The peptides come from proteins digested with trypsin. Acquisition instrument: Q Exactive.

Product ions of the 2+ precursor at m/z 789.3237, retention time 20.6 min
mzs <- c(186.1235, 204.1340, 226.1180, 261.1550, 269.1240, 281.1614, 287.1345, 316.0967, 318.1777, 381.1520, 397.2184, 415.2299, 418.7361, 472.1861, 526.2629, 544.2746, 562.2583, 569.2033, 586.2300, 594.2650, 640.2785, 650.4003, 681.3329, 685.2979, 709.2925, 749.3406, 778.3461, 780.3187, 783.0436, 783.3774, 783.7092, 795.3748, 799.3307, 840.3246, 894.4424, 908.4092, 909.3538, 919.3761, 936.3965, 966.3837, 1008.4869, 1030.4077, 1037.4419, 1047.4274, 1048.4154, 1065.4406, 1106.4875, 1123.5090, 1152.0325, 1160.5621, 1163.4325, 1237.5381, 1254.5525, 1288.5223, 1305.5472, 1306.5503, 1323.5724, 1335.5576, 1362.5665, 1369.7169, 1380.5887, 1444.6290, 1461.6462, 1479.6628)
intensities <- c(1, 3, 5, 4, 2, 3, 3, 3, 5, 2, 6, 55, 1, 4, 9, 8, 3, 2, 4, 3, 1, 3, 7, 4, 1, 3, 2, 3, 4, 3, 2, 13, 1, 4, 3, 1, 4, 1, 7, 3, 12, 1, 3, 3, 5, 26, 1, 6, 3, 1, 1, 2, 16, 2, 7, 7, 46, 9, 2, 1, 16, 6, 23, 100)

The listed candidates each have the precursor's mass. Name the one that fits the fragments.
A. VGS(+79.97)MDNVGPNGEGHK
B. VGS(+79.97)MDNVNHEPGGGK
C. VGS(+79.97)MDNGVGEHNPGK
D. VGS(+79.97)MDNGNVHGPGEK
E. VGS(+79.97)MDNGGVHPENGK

VGS(+79.97)MDNVNHEPGGGK, option B.

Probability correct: 0.99
Peak identities:
m/z 186.1235: y2-H2O
m/z 204.1340: y2
m/z 226.1180: b3-H3PO4
m/z 261.1550: y3
m/z 269.1240: int(PGGG)
m/z 318.1777: y4
m/z 381.1520: int(NHE)
m/z 415.2299: y5
m/z 472.1861: b5-H3PO4
m/z 526.2629: y6-H2O
m/z 544.2746: y6
m/z 562.2583: y11++
m/z 586.2300: b6-H3PO4
m/z 681.3329: y7
m/z 685.2979: b7-H3PO4
m/z 778.3461: y8-NH3
m/z 780.3187: parent-H2O++
m/z 795.3748: y8
m/z 799.3307: b8-H3PO4
m/z 894.4424: y9
m/z 936.3965: b9-H3PO4
m/z 1008.4869: y10
m/z 1065.4406: b10-H3PO4
m/z 1106.4875: y11-NH3
m/z 1123.5090: y11
m/z 1237.5381: y12-NH3
m/z 1254.5525: y12
m/z 1323.5724: y13-H3PO4
m/z 1380.5887: y14-H3PO4